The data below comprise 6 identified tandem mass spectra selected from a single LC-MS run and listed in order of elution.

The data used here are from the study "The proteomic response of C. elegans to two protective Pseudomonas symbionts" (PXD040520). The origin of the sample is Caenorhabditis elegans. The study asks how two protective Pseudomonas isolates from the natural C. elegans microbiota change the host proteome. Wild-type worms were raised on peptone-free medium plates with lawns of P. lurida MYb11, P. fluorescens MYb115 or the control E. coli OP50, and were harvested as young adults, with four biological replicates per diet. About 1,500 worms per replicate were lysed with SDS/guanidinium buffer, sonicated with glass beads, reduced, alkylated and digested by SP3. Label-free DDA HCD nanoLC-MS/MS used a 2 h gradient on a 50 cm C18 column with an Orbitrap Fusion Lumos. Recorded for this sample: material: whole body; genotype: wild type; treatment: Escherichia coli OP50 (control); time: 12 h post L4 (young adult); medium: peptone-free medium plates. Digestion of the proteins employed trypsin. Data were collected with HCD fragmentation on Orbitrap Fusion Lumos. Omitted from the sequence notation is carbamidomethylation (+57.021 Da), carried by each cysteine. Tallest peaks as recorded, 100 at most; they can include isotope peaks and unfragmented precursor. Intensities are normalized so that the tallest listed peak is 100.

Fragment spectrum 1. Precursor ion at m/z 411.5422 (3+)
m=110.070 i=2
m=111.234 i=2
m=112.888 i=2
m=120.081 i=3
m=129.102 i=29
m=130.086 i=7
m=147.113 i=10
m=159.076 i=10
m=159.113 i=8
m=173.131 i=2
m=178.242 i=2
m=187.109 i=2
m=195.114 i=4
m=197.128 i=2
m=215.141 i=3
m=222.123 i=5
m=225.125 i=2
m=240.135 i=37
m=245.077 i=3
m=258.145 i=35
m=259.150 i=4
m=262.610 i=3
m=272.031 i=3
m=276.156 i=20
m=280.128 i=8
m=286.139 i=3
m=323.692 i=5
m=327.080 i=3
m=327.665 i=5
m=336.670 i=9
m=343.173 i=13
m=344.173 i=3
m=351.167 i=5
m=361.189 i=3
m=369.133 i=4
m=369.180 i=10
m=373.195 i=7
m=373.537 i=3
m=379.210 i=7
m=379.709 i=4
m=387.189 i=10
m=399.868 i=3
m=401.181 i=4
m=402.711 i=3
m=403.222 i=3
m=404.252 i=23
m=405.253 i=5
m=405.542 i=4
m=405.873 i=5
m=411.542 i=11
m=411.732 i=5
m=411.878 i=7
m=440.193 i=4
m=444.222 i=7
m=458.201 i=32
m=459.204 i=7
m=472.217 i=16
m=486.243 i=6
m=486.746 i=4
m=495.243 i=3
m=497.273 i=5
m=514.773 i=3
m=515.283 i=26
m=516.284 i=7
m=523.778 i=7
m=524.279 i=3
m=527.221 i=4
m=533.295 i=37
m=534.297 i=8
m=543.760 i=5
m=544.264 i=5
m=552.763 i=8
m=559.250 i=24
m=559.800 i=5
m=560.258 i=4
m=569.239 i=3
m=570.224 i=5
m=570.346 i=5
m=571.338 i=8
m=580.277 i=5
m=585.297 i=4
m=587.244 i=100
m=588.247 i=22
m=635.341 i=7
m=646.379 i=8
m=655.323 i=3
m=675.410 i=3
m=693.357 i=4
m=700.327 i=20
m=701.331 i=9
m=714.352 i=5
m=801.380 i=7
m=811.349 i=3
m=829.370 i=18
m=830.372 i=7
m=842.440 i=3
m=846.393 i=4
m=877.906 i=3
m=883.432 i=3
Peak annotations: 147.113 -> y1, 276.156 -> y2, 404.252 -> y3, 533.295 -> y4, 646.379 -> y5, 323.692 -> y5 2+, 523.778 -> y8 2+, 343.173 -> b3, 458.201 -> b4, 587.244 -> b5, 700.327 -> b6, 829.370 -> b7, 543.760 -> b9 2+, 129.102 -> y1-H2O, 130.086 -> y1-NH3, 258.145 -> y2-H2O, 515.283 -> y4-H2O, 379.210 -> y6-H2O 2+, 514.773 -> y8-H2O 2+, 440.193 -> b4-H2O, 569.239 -> b5-H2O, 159.076 -> a2, 559.250 -> a5, 801.380 -> a7, 405.542 -> parent-H2O 3+, 411.542 -> parent 3+, 245.077 -> int DE, 369.180 -> int EKE-H2O, 387.189 -> int EKE, 401.181 -> int RDE, 472.217 -> int ARDE, 259.150 -> y2-H2O iso1, 379.709 -> y6-H2O 2+ iso1, 405.253 -> y3 iso1, 405.873 -> parent-H2O 3+ iso1, 411.878 -> parent 3+ iso1, 459.204 -> b4 iso1, 516.284 -> y4-H2O iso1, 524.279 -> y8 2+ iso1, 534.297 -> y4 iso1, 544.264 -> b9 2+ iso1, 560.258 -> a5 iso1, 588.247 -> b5 iso1, 701.331 -> b6 iso1, 830.372 -> b7 iso1
Putative IDs:
  DARDELEKEK, 0.99
PTMs: none
Molecular formula: C50H85N15O21
Calculated monoisotopic mass: 1231.6044 Da
Bond coverage: 8 of 9
Protein: DUF148 domain-containing protein (CELE_Y47G6A.15, Q65XX4)
Taxon: Caenorhabditis elegans

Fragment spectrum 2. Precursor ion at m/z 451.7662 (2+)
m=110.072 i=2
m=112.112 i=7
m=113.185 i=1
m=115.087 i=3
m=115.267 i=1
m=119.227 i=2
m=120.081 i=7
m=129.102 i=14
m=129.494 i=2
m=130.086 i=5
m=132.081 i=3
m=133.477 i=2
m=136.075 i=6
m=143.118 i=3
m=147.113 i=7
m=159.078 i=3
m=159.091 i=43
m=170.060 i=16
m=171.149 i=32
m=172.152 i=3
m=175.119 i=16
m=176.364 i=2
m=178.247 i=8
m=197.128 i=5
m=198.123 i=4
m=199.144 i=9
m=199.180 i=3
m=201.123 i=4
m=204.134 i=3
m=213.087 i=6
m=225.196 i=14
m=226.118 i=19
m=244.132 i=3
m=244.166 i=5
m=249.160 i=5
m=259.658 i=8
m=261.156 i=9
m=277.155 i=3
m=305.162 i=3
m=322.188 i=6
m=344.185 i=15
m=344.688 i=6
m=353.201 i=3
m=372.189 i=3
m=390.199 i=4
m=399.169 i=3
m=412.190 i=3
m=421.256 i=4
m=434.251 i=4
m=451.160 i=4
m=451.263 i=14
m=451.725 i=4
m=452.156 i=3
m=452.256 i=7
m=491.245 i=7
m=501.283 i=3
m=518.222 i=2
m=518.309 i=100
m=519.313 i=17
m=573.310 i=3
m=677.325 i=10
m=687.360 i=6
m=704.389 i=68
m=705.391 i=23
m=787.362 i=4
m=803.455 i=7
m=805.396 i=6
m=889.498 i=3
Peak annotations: 175.119 -> y1, 322.188 -> y2, 421.256 -> y3, 518.309 -> y4, 259.658 -> y4 2+, 704.389 -> y5, 803.455 -> y6, 199.144 -> b2, 305.162 -> y2-NH3, 501.283 -> y4-NH3, 687.360 -> y5-NH3, 344.185 -> y5-NH3 2+, 171.149 -> a2, 197.128 -> int PV, 120.081 -> imm(F), 159.091 -> imm(W), 172.152 -> a2 iso1, 344.688 -> y5-NH3 2+ iso1, 519.313 -> y4 iso1, 705.391 -> y5 iso1
Putative IDs:
  VVWPVFR, 0.99
PTMs: none
Molecular formula: C46H67N11O8
Calculated monoisotopic mass: 901.5174 Da
Bond coverage: 6 of 6
Protein: CRAL-TRIO domain-containing protein (cgr-1, Q22824)
Taxon: Caenorhabditis elegans

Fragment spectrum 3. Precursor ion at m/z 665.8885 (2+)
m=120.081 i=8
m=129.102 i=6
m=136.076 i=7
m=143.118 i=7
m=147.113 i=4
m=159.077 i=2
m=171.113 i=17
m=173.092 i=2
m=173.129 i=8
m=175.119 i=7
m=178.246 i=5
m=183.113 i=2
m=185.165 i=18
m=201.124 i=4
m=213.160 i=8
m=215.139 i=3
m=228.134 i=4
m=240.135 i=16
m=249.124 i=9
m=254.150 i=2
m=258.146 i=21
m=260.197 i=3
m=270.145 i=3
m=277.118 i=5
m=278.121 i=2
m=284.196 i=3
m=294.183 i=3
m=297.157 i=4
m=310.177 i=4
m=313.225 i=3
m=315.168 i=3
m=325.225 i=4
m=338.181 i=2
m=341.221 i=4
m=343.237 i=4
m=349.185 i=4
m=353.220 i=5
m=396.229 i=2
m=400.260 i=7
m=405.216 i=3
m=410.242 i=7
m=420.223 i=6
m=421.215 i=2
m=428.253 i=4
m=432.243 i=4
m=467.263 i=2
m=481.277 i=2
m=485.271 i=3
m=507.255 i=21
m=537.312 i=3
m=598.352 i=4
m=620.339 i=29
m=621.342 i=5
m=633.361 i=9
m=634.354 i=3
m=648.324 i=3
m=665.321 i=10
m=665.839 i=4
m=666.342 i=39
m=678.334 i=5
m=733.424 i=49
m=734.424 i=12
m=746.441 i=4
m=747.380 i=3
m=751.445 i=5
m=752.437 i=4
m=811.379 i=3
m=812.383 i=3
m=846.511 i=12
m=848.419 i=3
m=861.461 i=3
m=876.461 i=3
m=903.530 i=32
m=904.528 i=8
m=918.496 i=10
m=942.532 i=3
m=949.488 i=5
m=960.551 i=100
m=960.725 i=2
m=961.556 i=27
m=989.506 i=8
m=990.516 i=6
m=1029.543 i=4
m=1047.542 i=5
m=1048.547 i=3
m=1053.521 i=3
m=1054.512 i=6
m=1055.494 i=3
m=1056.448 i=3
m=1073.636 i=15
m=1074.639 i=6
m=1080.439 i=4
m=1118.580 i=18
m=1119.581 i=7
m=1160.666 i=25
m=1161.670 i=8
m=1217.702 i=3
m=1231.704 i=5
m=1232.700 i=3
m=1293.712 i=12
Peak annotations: 175.119 -> y1, 349.185 -> y3, 420.223 -> y4, 507.255 -> y5, 620.339 -> y6, 733.424 -> y7, 846.511 -> y8, 903.530 -> y9, 960.551 -> y10, 1073.636 -> y11, 1160.666 -> y12, 1231.704 -> y13, 171.113 -> b2, 258.146 -> b3, 428.253 -> b5, 485.271 -> b6, 598.352 -> b7, 942.532 -> y10-H2O, 240.135 -> b3-H2O, 353.220 -> b4-H2O, 410.242 -> b5-H2O, 467.263 -> b6-H2O, 143.118 -> a2, 400.260 -> a5, 159.077 -> int AS, 173.129 -> int SL-CO, 183.113 -> int SL-H2O, 201.124 -> int SL, 228.134 -> int LGG, 284.196 -> int GII, 315.168 -> int SLGG, 341.221 -> int LGGI, 621.342 -> y6 iso1, 734.424 -> y7 iso1, 904.528 -> y9 iso1, 961.556 -> y10 iso1, 1074.639 -> y11 iso1, 1161.670 -> y12 iso1, 1232.700 -> y13 iso1
Putative IDs:
  VASLGGIILSASSR, 0.99
PTMs: none
Molecular formula: C57H103N17O19
Calculated monoisotopic mass: 1329.7616 Da
Bond coverage: 12 of 13
Protein: BIG2 domain-containing protein (npp-12, P91495)
Taxon: Caenorhabditis elegans

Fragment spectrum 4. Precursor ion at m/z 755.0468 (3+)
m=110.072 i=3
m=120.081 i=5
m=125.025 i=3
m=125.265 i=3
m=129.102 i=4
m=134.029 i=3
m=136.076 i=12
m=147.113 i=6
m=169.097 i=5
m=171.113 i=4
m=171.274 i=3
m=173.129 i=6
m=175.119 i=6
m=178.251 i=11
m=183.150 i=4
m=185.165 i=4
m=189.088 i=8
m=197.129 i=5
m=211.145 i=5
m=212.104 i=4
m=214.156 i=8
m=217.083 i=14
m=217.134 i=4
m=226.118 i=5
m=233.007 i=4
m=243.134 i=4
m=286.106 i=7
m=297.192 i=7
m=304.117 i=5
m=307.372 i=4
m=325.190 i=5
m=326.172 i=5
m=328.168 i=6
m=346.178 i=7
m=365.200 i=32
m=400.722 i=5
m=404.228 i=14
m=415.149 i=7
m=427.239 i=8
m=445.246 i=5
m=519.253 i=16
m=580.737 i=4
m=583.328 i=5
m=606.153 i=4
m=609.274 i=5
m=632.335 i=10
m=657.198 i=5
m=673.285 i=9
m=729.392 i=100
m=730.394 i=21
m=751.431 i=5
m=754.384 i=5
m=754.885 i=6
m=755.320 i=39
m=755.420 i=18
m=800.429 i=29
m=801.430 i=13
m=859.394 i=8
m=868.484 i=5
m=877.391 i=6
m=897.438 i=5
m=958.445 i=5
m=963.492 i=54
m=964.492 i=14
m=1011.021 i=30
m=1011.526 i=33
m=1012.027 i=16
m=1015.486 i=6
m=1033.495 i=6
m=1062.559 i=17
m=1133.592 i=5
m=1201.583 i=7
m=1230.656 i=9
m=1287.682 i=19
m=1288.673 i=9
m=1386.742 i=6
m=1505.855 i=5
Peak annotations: 175.119 -> y1, 404.228 -> y4, 519.253 -> y5, 632.335 -> y6, 729.392 -> y7, 365.200 -> y7 2+, 800.429 -> y8, 400.722 -> y8 2+, 963.492 -> y9, 1062.559 -> y10, 1133.592 -> y11, 1230.656 -> y12, 1287.682 -> y13, 1386.742 -> y14, 217.083 -> b2, 304.117 -> b3, 877.391 -> b8, 1033.495 -> b10, 1201.583 -> b12, 286.106 -> b3-H2O, 415.149 -> b4-H2O, 859.394 -> b8-H2O, 958.445 -> b9-H2O, 1015.486 -> b10-H2O, 189.088 -> a2, 169.097 -> int PA, 171.113 -> int AV, 183.150 -> int PL-CO, 211.145 -> int PL, 226.118 -> int GPA, 325.190 -> int VGPA, 326.172 -> int PLD, 328.168 -> int PFT-H2O, 346.178 -> int PFT, 445.246 -> int PFTV, 120.081 -> imm(F), 136.076 -> imm(Y), 730.394 -> y7 iso1, 801.430 -> y8 iso1, 964.492 -> y9 iso1
Putative IDs:
  SESEPFTVVGPAVYAPLDSAAR, 0.99
PTMs: none
Molecular formula: C101H155N25O34
Calculated monoisotopic mass: 2262.1168 Da
Bond coverage: 14 of 21
Protein: Ig-like domain-containing protein (zig-11, Q9BPN5)
Taxon: Caenorhabditis elegans

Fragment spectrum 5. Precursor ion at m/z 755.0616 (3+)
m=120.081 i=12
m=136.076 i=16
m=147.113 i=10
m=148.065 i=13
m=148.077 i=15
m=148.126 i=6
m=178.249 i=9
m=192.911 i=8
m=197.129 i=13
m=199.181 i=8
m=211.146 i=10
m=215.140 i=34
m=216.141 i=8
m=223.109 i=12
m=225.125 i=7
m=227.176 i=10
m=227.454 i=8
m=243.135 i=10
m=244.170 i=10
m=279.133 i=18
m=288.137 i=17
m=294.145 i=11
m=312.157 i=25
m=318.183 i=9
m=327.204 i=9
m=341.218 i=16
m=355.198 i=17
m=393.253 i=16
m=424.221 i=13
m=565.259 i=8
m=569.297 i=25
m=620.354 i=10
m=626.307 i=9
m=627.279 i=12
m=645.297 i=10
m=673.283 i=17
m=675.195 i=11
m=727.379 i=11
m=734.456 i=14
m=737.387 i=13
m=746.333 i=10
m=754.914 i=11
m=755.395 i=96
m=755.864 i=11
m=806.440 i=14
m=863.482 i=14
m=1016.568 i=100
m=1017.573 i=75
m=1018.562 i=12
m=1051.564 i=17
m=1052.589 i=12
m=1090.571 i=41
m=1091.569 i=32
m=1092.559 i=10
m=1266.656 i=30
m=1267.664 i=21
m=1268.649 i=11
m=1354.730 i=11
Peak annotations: 147.113 -> y1, 393.253 -> y3, 197.129 -> y3 2+, 734.456 -> y6, 863.482 -> y7, 1051.564 -> y9, 227.176 -> b2, 341.218 -> b3, 199.181 -> a2, 120.081 -> imm(F)
Putative IDs:
  LINAATVDLDDASTEDLIFVK, 0.90
PTMs: none
Molecular formula: C100H163N23O36
Calculated monoisotopic mass: 2262.1631 Da
Bond coverage: 7 of 20
Protein: glutamate synthase (NADH) (CELE_W07E11.1, K8F7V7)
Taxon: Caenorhabditis elegans

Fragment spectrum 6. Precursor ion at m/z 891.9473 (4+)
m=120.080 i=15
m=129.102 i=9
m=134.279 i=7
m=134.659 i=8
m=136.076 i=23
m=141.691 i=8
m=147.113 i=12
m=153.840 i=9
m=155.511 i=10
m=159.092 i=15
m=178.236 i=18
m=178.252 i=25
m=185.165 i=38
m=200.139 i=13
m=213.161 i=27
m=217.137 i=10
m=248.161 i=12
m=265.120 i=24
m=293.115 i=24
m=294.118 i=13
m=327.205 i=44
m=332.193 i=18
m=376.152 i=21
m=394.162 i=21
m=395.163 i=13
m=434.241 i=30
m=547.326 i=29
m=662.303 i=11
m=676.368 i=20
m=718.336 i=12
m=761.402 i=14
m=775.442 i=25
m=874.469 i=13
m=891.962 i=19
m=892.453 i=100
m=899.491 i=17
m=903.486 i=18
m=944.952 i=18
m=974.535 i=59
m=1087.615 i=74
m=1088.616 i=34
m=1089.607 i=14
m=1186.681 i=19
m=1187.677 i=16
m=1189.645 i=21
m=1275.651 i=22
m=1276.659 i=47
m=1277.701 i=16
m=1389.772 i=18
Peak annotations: 147.113 -> y1, 248.161 -> y2, 434.241 -> y3, 547.326 -> y4, 676.368 -> y5, 775.442 -> y6, 903.486 -> y7, 974.535 -> y8, 1087.615 -> y9, 1186.681 -> y10, 213.161 -> b2, 327.205 -> b3, 944.952 -> b18 2+, 129.102 -> y1-H2O, 185.165 -> a2, 120.080 -> imm(F), 159.092 -> imm(W), 1088.616 -> y9 iso1, 1187.677 -> y10 iso1
Putative IDs:
  LVNLGCATGHPSFVM(ox)SNSFTNQVLAQVELWTK, 0.90
PTMs: oxidation on M15
Molecular formula: C158H246N42O48S2
Calculated monoisotopic mass: 3563.7541 Da
Bond coverage: 13 of 31
Protein: Adenosylhomocysteinase (ahcy-1, P27604)
Taxon: Caenorhabditis elegans